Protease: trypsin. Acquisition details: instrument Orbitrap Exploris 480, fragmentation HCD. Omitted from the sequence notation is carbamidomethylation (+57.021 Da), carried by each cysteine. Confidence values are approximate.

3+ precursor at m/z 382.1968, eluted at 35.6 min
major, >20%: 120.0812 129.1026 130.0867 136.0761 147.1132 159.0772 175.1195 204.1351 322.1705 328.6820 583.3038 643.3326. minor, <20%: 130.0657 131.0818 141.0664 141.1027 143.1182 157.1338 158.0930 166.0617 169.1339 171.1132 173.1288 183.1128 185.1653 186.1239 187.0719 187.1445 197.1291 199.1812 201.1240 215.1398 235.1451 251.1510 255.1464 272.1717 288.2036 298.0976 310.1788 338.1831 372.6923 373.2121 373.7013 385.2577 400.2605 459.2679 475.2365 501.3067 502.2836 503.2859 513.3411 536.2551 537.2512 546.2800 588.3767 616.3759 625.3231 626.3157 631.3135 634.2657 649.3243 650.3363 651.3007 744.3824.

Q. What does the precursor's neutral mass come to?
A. 1143.569 Da, i.e. (m/z − 1.00728) × 3.

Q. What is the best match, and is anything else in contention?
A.
1. TGELTPAHYR, probability 99%

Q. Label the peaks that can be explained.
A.
131.0818	a2
136.0761	immonium Y
141.0664	b2-H2O
158.0930	y1-NH3
159.0772	b2
175.1195	y1
322.1705	y5^2
338.1831	y2
372.6923	y6^2
546.2800	y4
643.3326	y5
744.3824	y6